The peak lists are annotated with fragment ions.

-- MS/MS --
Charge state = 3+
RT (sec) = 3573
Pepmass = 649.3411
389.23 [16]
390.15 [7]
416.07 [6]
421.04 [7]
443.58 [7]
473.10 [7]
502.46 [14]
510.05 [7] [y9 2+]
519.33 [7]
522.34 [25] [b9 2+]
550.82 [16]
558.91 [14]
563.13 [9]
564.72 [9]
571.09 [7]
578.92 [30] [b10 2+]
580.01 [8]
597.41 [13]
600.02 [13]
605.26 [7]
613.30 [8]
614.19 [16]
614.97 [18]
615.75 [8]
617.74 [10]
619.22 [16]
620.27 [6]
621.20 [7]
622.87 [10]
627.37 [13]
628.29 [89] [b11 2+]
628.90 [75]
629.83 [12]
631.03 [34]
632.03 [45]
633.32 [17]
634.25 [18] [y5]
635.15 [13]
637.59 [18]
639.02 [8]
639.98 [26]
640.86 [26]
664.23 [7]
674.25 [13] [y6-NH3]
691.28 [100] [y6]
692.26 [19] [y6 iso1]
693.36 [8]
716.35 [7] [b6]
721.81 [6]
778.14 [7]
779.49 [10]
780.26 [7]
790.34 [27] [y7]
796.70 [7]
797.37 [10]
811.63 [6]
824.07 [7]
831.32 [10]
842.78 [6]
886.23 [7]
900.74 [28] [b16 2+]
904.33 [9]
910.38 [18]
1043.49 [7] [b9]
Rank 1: YLKDPVIVDLVGEDDQK
Conf.: 99%
Error: -1.5 ppm
Explained intensity: 35%
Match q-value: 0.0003
Precursor neutral mass: 1945.001 Da

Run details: The proteins underwent trypsin digestion. Fragmentation method: CID. Low-resolution MS/MS; allow 0.5 m/z on fragment masses.